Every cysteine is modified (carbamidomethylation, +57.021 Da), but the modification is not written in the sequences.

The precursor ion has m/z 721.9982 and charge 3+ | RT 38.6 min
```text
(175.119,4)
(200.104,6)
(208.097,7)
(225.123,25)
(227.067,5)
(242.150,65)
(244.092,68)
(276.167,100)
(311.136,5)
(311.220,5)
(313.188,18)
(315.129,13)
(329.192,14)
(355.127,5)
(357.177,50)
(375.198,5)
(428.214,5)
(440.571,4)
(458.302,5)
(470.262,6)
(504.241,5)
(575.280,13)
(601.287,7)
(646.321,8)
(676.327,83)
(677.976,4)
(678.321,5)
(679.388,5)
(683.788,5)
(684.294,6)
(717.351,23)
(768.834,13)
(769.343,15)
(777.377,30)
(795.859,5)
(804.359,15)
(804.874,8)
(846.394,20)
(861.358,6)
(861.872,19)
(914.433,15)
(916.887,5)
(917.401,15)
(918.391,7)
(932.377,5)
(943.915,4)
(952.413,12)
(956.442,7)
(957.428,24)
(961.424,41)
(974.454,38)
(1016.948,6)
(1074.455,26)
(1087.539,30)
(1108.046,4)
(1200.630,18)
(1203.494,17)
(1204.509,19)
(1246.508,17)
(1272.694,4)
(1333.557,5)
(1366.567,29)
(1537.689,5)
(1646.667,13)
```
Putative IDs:
#1 LQAQDAGIYECHTPSTDTR via the M+1 peak | probable, 90%
Formula: C89H139N27O34S | Calculated monoisotopic mass: 2161.9698 Da | Matched intensity: 63% | Source protein: Immunoglobulin superfamily member 8 (IGSF8, Q969P0) | Protein positions: 117-135 | Observed mass: 2162.973 Da (M+1 peak) | Order taken from the database: L1-Q2, G7-I8, P14-D17
Ion assignments: y2 (276.167), y6 (676.327), int. QD (244.092), b2 (242.150), int. DAGI (357.177), y17^2 (961.424), y7 (777.377), y11 (1366.567), y9 (1074.455), b2-17 (225.123), y15^2 (861.872), b3 (313.188), y10 (1203.494), y14^2 (804.359), y8 (914.433), y13^2 iso1 (769.343), y13^2 (768.834), int. AQD (315.129), y17-18^2 (952.413), int. QA (200.104), y11^2 iso1 (684.294), y11^2 (683.788), y1 (175.119)

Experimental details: Material from Homo sapiens was analysed. The sample: strain: U2OS; extract: His10-SUMO-2 conjugate purification (denaturing). The digesting enzyme was trypsin. MS/MS fragmentation: HCD.